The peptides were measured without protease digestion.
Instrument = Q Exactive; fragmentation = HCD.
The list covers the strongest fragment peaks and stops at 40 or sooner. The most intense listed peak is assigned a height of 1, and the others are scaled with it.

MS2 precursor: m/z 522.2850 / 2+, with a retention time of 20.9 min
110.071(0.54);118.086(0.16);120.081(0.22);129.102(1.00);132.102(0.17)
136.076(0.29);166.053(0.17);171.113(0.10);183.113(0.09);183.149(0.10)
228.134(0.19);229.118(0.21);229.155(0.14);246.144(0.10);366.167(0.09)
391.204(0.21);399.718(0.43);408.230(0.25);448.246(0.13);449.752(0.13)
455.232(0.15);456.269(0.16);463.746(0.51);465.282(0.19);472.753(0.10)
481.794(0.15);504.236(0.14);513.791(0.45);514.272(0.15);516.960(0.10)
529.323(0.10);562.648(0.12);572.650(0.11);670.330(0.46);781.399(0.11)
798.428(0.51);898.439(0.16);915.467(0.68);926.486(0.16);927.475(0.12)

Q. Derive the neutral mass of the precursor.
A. It is 1042.555 Da, since (m/z − 1.00728) × 2 gives that value.

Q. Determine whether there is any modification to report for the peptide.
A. Nope.

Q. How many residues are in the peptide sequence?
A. 9 residues.

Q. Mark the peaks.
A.
y1 118.086
imm. F 120.081
y2-H2O 228.134
y2-NH3 229.118
y2 246.144
b7-NH3++ 391.204
b7++ 399.718
b8-NH3++ 455.232
b8++ 463.746
b4 529.323
int PRFPGD 670.330
b7-NH3 781.399
b7 798.428
y8-NH3 898.439
y8 915.467
b8 926.486

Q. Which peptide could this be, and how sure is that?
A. {"KPRFPGDQV": "99%"}

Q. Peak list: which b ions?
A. b4, b7 and b8.